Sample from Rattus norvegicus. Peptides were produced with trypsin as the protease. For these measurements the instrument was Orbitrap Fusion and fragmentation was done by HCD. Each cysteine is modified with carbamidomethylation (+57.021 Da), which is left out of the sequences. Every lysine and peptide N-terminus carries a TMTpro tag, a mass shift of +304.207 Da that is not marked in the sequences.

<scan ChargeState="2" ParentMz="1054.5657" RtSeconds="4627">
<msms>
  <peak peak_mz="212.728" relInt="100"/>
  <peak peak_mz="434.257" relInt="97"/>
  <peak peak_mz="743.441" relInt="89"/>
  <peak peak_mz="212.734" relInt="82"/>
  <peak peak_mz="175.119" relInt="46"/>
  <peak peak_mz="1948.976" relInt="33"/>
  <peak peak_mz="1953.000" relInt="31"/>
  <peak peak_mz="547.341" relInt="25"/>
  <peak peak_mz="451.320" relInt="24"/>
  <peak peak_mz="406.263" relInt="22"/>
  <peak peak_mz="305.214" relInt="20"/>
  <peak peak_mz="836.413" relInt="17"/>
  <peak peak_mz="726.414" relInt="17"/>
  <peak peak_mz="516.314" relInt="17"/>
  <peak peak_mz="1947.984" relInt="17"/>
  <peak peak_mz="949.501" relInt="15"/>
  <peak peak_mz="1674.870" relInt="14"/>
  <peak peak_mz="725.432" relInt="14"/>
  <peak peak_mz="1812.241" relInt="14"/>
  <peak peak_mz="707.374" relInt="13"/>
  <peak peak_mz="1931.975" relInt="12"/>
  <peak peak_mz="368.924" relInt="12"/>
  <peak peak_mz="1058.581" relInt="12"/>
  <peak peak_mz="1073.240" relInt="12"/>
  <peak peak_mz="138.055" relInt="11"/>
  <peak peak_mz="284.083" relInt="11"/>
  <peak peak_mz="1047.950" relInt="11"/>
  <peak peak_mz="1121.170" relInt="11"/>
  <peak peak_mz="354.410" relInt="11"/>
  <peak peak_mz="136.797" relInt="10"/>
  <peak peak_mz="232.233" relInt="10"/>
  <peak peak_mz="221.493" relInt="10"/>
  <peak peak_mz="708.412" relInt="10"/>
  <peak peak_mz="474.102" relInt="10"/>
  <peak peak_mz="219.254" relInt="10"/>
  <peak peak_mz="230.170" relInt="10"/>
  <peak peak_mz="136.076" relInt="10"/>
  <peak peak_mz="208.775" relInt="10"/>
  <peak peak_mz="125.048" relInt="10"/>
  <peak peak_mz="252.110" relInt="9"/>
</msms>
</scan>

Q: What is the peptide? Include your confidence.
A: EICELTSIDQVVLER - 0.99

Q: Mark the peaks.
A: 175.119 is y1 | 305.214 is tag ion | 406.263 is a1 | 434.257 is b1 | 516.314 is y4 | 547.341 is b2 | 707.374 is b3 | 725.432 is y6-H2O | 726.414 is y6-NH3 | 743.441 is y6 | 836.413 is b4 | 949.501 is b5 | 1058.581 is y9 | 1674.870 is y14